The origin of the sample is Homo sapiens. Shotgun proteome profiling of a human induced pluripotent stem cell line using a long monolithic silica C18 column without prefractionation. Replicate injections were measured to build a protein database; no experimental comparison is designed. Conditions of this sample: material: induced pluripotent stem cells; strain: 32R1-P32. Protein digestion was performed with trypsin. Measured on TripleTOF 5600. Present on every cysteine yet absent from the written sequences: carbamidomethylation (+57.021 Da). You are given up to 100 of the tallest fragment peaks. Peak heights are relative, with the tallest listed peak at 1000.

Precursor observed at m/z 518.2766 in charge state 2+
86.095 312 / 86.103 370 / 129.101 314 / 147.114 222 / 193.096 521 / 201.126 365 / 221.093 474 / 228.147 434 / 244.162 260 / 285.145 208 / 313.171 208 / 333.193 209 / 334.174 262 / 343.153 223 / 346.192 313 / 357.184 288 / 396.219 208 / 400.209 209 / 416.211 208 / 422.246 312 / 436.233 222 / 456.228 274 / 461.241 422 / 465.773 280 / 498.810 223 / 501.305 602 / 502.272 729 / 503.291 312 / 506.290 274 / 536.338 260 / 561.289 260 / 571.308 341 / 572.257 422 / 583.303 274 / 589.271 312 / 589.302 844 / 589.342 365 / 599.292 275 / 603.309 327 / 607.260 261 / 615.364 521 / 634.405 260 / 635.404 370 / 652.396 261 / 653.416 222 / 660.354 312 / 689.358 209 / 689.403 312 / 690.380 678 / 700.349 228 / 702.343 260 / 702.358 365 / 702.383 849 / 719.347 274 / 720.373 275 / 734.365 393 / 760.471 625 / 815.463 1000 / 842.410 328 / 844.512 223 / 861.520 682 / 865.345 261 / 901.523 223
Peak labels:
147.11,y(1)+
461.24,y(5)+
589.30,y(6)+
702.38,y(7)+
815.46,y(8)+
221.09,b(2)+
334.17,b(3)+
572.26,y(6)-NH3+
193.10,a(2)+
86.10,imm(L/I)
What it could be: {"GYILQDAAGK": "99%"}
Mods: none | Calculated monoisotopic mass: 1034.5397 Da | Precursor error: -1.0 ppm | Matched intensity: 24% | Cleavages seen: 5 of 9 | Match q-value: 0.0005 | From protein: Zinc finger protein basonuclin-2 (BNC2, Q6ZN30) | Neutral mass: 1034.539 Da